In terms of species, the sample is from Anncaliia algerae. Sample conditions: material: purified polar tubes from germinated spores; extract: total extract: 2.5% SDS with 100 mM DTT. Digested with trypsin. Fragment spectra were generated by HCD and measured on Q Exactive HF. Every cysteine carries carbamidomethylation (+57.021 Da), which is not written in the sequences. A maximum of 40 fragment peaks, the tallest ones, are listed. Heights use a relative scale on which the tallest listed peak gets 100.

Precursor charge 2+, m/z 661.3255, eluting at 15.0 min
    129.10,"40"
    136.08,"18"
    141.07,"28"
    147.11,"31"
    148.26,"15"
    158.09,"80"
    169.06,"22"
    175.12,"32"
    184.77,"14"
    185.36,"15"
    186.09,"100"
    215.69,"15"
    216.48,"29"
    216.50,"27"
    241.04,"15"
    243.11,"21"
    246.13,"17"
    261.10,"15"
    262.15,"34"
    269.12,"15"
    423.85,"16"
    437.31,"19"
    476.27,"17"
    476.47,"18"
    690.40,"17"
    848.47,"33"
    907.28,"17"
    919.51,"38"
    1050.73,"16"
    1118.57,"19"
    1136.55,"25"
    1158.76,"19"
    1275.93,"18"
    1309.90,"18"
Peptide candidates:
1. NAGCAGTITSIEK - very high, 99%
Formula: C53H92N16O21S
Mass error: +1.6 ppm
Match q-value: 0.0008
Organism: Anncaliia algerae
Precursor neutral mass: 1320.636 Da
Stretches of unproven order: N1-A2, G6-T7, I8-T9, S10-E12
Identified fragments: 129.10 is y1-H2O | 147.11 is y1 | 158.09 is a2 | 169.06 is b2-NH3 | 186.09 is b2 | 243.11 is b3 | 476.27 is y4 | 690.40 is y6 | 848.47 is y8 | 919.51 is y9 | 1136.55 is y11